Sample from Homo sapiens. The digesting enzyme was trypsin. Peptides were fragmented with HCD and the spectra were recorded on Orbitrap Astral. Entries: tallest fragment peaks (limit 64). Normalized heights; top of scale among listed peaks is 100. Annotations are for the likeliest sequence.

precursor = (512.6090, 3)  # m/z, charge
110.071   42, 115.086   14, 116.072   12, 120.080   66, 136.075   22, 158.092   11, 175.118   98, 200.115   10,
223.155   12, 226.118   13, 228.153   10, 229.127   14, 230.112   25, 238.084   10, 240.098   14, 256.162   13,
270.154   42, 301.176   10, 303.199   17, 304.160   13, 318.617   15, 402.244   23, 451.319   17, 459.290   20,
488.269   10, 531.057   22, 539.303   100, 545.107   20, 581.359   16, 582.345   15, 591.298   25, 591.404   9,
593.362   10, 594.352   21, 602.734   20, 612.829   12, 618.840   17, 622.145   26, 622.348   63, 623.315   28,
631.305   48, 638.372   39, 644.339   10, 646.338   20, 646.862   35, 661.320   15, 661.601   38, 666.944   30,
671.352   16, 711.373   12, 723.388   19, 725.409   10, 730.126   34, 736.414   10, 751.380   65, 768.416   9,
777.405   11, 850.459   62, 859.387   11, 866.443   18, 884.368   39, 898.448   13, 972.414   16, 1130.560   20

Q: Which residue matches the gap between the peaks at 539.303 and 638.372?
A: Observed difference: 99.069. Matching residue: valine (V). Residue mass: 99.068.

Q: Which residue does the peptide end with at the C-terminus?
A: Arginine [R].

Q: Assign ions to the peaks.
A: {"175.12": "y1", "402.24": "y3", "539.30": "y4", "270.15": "y4++", "638.37": "y5", "1130.56": "y9", "751.38": "b4", "898.45": "b5", "158.09": "y1-NH3", "768.42": "y6-NH3", "723.39": "a4", "110.07": "immonium H", "120.08": "immonium F"}

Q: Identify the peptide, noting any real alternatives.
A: (tmtpro)-TSEEFVHINR
Match probability: 99%
Next best: none close

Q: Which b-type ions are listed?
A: b4 and b5.